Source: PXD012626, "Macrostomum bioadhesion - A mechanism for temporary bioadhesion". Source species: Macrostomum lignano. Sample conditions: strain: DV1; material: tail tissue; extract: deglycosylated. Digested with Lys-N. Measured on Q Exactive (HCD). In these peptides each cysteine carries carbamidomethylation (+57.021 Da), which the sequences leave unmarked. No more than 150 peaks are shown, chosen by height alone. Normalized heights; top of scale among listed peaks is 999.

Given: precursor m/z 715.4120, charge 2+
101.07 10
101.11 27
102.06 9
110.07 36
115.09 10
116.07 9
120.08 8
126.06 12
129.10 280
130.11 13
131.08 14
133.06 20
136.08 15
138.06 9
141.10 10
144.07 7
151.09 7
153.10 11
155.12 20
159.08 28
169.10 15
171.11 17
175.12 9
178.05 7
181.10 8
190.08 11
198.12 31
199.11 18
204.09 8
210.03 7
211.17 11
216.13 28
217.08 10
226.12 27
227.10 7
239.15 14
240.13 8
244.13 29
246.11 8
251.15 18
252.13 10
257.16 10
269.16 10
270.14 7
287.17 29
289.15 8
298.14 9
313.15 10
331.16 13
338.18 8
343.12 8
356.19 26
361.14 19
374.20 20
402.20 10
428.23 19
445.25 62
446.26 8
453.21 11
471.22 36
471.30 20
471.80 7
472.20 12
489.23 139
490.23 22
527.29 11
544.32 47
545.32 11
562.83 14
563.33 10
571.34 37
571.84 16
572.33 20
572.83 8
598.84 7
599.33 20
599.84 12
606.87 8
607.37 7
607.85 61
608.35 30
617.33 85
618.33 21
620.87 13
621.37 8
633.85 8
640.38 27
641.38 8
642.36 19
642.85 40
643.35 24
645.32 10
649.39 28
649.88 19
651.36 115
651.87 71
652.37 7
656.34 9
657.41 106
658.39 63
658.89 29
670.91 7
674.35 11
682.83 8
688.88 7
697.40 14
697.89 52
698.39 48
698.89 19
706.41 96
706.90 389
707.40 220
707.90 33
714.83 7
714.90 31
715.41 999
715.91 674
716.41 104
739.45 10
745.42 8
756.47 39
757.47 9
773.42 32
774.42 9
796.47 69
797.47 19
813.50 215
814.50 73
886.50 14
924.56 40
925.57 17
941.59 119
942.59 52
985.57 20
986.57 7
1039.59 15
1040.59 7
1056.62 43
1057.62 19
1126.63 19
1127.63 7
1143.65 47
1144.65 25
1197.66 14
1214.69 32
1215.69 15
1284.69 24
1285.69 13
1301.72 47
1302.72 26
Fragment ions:
ion	m/z
y1 +N	133.06
y2 +G	190.08
y3 +V	289.15
y4 +R	445.25
y5 +V	544.32
y6 +L	657.41
y7 +V	756.47
y8 +G	813.50
y9 +K	941.59
y9^2	471.30
y10 +D	1056.62
y11 +S	1143.65
y11^2	572.33
y12 +A	1214.69
y12^2	607.85
y13 +S	1301.72
y13^2	651.36
b2 +KS	216.13
b3 +A	287.17
b4 +S	374.20
b5 +D	489.23
b6 +K	617.33
b7 +G	674.35
b8 +V	773.42
b9 +L	886.50
b10 +V	985.57
b11^2 +R	571.34
b12^2 +V	620.87
b13^2 +G	649.39
y4-NH3	428.23
y5-NH3	527.29
y6-NH3	640.38
y7-NH3	739.45
y8-NH3	796.47
y9-NH3	924.56
y10-NH3	1039.59
y11-NH3	1126.63
y12-NH3	1197.66
y12-H2O^2	598.84
y12-NH3^2	599.33
y13-NH3	1284.69
y13-H2O^2	642.36
y13-NH3^2	642.85
b2-H2O	198.12
b2-NH3	199.11
b3-H2O	269.16
b3-NH3	270.14
b4-H2O	356.19
b5-H2O	471.22
b5-NH3	472.20
b7-H2O	656.34
b11-NH3^2	562.83
a1	101.11
a8	745.42
prec-H2O^2	706.41
prec-NH3^2	706.90
prec^2	715.41
int SA-CO	131.08
int SA	159.08
int DK	244.13
int SAS	246.11
int SDK-H2O	313.15
int SDK	331.16
int SASD	361.14
int ASDK	402.20
y4 isotope	446.26
y9^2 isotope	471.80
b5 isotope	490.23
y5 isotope	545.32
b11-NH3^2 isotope	563.33
b11^2 isotope	571.84
y11^2 isotope	572.83
y12-NH3^2 isotope	599.84
y12^2 isotope	608.35
b6 isotope	618.33
b12^2 isotope	621.37
y6-NH3 isotope	641.38
y13-NH3^2 isotope	643.35
b13^2 isotope	649.88
y13^2 isotope	651.87
y13^2 2nd isotope	652.37
prec-NH3^2 isotope	707.40
prec-NH3^2 2nd isotope	707.90
prec^2 isotope	715.91
prec^2 2nd isotope	716.41
y7 isotope	757.47
b8 isotope	774.42
y8-NH3 isotope	797.47
y8 isotope	814.50
y9-NH3 isotope	925.57
y9 isotope	942.59
b10 isotope	986.57
y10-NH3 isotope	1040.59
y10 isotope	1057.62
y11-NH3 isotope	1127.63
y11 isotope	1144.65
y12 isotope	1215.69
y13-NH3 isotope	1285.69
y13 isotope	1302.72
Sequence: KSASDKGVLVRVGN [secure]
PTMs: none
Formula: C60H108N20O20
Matched intensity: 84%
Observed mass: 1428.809 Da